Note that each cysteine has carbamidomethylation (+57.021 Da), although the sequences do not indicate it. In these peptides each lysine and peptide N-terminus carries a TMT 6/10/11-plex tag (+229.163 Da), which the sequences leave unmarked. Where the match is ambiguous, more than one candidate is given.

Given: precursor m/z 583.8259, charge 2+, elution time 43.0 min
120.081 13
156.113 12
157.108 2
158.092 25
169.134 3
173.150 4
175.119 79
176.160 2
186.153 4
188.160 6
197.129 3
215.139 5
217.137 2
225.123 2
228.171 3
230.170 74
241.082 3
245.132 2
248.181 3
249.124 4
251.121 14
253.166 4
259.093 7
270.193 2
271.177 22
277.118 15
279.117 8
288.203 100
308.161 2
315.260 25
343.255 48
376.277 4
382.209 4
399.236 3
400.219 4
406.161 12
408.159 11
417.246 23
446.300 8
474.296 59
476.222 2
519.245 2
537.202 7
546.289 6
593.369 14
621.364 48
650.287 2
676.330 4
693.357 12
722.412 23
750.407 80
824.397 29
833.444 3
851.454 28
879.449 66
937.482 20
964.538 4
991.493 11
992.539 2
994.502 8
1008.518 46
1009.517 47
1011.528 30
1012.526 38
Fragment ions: y1 +R 175.12 | y2 +L 288.20 | y3 +E 417.25 | y4 +E 546.29 | y5 +F 693.36 | y6 +M 824.40 | b1 +L 343.26 | b2 +M 474.30 | b3 +F 621.36 | b4 +E 750.41 | b5 +E 879.45 | b6 +L 992.54 | y1-H2O 157.11 | y1-NH3 158.09 | y2-H2O 270.19 | y2-NH3 271.18 | y3-H2O 399.24 | y3-NH3 400.22 | y5-NH3 676.33 | a1 315.26 | a2 446.30 | a3 593.37 | a4 722.41 | a5 851.45 | a6 964.54 | internal-EE-H2O 241.08 | internal-FE-CO 249.12 | internal-MF-CO 251.12 | internal-EE 259.09 | internal-FE 277.12 | internal-MF 279.12 | internal-FEE 406.16 | internal-MFE 408.16 | internal-FEEL 519.25 | internal-MFEE 537.20 | imm(F) 120.08 | cleaved tag 230.17
Potential peptides:
- LMFEELR: 99%
Modifications: only the fixed ones
Elemental formula: C50[13C]4H88N11[15N]O14S
Theoretical neutral mass: 1165.6368 Da
Share of listed intensity explained: 76%
Bond coverage: 6 of 6
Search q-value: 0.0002
Organism: Rattus norvegicus
Observed mass: 1165.637 Da
Order not fixed by the main ion series: none

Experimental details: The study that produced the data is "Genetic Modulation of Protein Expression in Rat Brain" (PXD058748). In terms of species, the sample is from Rattus norvegicus. Sample details: material: whole brain. Digestion was done with trypsin. Instrument and fragmentation method: Orbitrap Fusion, HCD.